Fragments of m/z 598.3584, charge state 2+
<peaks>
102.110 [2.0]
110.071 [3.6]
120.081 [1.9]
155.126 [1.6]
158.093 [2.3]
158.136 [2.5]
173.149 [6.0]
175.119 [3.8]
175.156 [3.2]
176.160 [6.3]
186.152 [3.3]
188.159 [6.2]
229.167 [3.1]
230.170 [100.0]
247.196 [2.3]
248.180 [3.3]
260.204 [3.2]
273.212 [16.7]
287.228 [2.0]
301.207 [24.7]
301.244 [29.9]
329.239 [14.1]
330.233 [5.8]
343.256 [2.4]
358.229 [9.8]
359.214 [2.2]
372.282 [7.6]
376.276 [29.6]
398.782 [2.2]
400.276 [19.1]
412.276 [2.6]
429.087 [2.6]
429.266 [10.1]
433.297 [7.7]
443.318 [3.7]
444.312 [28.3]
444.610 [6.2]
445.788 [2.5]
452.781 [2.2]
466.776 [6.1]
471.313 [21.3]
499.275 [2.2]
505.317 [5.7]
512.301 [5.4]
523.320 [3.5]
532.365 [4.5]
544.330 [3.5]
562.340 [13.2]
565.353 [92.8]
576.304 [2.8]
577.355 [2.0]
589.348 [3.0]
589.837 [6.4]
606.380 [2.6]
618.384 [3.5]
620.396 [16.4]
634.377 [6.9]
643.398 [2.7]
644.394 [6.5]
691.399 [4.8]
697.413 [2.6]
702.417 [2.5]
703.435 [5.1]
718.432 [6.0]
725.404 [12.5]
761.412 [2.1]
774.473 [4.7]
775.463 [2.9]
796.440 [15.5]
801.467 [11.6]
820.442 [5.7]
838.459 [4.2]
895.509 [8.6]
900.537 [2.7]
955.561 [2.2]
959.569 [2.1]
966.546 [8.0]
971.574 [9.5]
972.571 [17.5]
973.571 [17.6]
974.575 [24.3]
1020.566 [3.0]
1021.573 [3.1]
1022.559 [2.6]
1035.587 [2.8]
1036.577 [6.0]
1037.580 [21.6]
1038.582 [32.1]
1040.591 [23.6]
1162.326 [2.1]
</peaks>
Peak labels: {"230.170": "whole tag", "273.212": "a1", "301.207": "b1", "372.282": "a2", "376.276": "y1", "400.276": "b2", "443.318": "a3", "471.313": "b3", "505.317": "y2", "544.330": "y3-H2O", "562.340": "y3", "589.348": "prec-H2O++", "606.380": "a4", "634.377": "b4", "691.399": "b5", "725.404": "y4", "796.440": "y5", "820.442": "b6", "895.509": "y6"}
What it could be:
1. (tmt)-AVAYGEK(tmt), 99%
Modified residues: a TMT 6/10/11-plex tag on the N-terminus and a TMT 6/10/11-plex tag on K7 | Calculated mass: 1194.7014 Da | Mass error: +0.7 ppm | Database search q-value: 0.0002 | Organism: Rattus norvegicus | Measured neutral mass: 1194.702 Da | Order taken from the database: none

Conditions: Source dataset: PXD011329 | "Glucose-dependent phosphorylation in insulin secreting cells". The sample was taken from Rattus norvegicus. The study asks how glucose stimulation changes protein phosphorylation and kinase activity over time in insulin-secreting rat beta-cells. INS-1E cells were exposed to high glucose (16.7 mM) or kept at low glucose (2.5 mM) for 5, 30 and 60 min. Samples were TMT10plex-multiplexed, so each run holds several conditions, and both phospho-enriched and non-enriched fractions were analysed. The sample: strain: INS-1E; material: cell lysate; medium: Krebs-Ringer bicarbonate HEPES buffer; multiplexed conditions: high glucose 16.7 mM and low glucose 2.5 mM at 5, 30 and 60 min. Digestion enzyme: trypsin. Mass spectrometer: LTQ Orbitrap Elite.